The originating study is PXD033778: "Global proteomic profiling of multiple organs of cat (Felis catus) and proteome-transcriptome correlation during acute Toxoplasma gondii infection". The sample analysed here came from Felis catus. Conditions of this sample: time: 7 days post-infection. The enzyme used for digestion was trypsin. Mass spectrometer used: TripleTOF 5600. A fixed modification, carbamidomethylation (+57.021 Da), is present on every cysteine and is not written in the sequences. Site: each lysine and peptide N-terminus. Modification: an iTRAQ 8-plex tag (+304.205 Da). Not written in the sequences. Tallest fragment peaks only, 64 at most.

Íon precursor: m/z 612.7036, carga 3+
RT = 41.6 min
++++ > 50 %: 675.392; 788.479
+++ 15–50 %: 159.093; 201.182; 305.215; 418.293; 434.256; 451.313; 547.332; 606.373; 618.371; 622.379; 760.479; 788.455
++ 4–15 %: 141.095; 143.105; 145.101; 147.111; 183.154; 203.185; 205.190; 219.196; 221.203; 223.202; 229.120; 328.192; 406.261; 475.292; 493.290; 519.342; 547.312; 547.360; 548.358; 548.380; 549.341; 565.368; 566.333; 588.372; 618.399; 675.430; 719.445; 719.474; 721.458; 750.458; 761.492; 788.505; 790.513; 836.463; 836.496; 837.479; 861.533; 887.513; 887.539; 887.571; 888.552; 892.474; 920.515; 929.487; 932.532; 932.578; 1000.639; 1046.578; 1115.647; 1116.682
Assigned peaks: 451.31: y1 | 565.37: y2 | 622.38: y3 | 721.46: y4 | 836.46: y5 | 475.29: y6++ | 434.26: b1 | 547.33: b2 | 618.37: b3 | 675.39: b4 | 788.48: b5 | 887.54: b6 | 1000.64: b7 | 1115.65: b8 | 932.53: y6-NH3 | 406.26: a1 | 519.34: a2 | 760.48: a5
Peptide matches:
1) EIAGIVLDVGNK	0.99
PTMs: only the fixed ones; Elemental formula: C68[13C]14H142N20[15N]2O24; Monoisotopic mass: 1835.0978 Da; Precursor error: -4.8 ppm; Share of listed intensity explained: 49%; Neutral mass: 1835.089 Da